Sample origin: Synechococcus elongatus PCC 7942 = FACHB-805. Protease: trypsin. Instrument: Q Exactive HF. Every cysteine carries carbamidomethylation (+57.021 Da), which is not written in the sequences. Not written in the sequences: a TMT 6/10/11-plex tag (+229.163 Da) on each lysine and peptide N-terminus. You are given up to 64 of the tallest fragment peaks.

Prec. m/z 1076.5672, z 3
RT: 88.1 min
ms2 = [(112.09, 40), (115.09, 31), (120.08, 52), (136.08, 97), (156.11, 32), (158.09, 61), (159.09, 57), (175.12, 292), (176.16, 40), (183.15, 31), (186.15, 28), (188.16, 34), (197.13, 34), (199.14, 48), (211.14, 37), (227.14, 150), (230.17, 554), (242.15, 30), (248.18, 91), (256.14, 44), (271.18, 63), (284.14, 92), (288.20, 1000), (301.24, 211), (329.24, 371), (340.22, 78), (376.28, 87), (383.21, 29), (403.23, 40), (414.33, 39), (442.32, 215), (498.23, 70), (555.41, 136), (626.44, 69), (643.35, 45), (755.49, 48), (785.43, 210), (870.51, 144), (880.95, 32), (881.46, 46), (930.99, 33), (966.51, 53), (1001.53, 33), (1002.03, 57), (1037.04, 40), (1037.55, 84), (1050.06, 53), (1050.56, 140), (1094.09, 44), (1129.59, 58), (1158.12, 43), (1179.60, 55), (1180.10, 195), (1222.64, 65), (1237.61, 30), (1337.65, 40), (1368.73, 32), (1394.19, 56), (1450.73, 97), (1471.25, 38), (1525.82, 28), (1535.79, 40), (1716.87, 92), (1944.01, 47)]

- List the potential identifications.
  VILAEDSGDRPSYAGVAAALQEPWVDLR
Confidence in the match: firm, 99%
Other candidates: none found

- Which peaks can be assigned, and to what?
  288.20 -> y2 | 230.17 -> intact tag | 329.24 -> b1 | 175.12 -> y1 | 442.32 -> b2 | 301.24 -> a1 | 785.43 -> y6 | 870.51 -> b6 | 555.41 -> b3 | 136.08 -> imm Y | 284.14 -> internal PW | 1037.55 -> b19++ 13C | 498.23 -> internal PWVD | 626.44 -> b4 | 271.18 -> y2-NH3 | 158.09 -> y1-NH3 | 1129.59 -> b9 | 159.09 -> imm W | 1002.03 -> b18++ 13C | 1179.60 -> y22++ | 1050.06 -> y19++ | 755.49 -> b5 | 881.46 -> b15++ 13C | 643.35 -> b10++ | 256.14 -> internal PW-CO | 403.23 -> y3 | 1037.04 -> b19++ | 112.09 -> imm R-NH3 | 414.33 -> a2 | 1001.53 -> b18++ | 880.95 -> b15++ | 1368.73 -> y12 | 242.15 -> internal LQ | 383.21 -> internal PWV

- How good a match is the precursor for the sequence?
  m/z (calc) = 1076.5681; error = -0.9 ppm.